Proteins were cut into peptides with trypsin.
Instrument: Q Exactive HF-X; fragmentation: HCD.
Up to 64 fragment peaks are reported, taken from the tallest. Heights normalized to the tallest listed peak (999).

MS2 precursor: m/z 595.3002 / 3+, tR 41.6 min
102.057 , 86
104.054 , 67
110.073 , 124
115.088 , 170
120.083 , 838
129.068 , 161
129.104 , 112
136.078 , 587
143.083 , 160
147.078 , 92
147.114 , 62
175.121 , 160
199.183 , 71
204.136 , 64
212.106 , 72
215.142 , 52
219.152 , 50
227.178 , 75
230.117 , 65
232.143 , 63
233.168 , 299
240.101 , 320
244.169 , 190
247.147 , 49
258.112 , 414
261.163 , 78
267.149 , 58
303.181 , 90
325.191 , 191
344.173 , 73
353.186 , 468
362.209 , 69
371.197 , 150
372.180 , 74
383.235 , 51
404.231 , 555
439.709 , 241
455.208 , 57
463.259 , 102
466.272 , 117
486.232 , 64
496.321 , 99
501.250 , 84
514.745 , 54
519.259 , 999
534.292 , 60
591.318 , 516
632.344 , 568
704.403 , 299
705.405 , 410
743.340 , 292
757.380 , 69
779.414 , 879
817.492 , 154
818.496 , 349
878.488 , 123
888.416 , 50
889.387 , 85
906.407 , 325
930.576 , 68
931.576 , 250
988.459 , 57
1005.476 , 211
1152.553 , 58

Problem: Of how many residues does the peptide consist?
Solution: It has 16 residues.

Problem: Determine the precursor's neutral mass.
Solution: 1782.879 Da. Working: subtract the proton mass 1.00728 from the m/z, then multiply by 3.

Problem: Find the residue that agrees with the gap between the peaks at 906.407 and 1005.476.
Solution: The gap is 99.069, which matches valine (V), residue mass 99.068.

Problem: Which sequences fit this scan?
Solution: AAENKNDYVFIDTAGR
Estimated probability: 0.99

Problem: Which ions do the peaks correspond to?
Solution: 175.121 = y1, 232.143 = y2, 303.181 = y3, 404.231 = y4, 519.259 = y5, 632.344 = y6, 779.414 = y7, 878.488 = y8, 143.083 = b2, 743.340 = b7, 906.407 = b8, 1005.476 = b9, 1152.553 = b10, 501.250 = y5-18, 889.387 = b8-17, 115.088 = a2, 129.068 = internal AG, 212.106 = internal TAG-18, 219.152 = internal VF-28, 230.117 = internal TAG, 233.168 = internal FI-28, 247.147 = internal VF, 261.163 = internal FI, 102.057 = immonium E, 120.083 = immonium F, 136.078 = immonium Y
Probable second peptide in the scan: EQILLGATGTGK, charge 2, m/z 594.34; its peaks: 147.114 = y1, 204.136 = y2, 258.112 = b2, 362.209 = y4, 371.197 = b3, 463.259 = y5, 534.292 = y6, 591.318 = y7, 704.403 = y8, 817.492 = y9, 930.576 = y10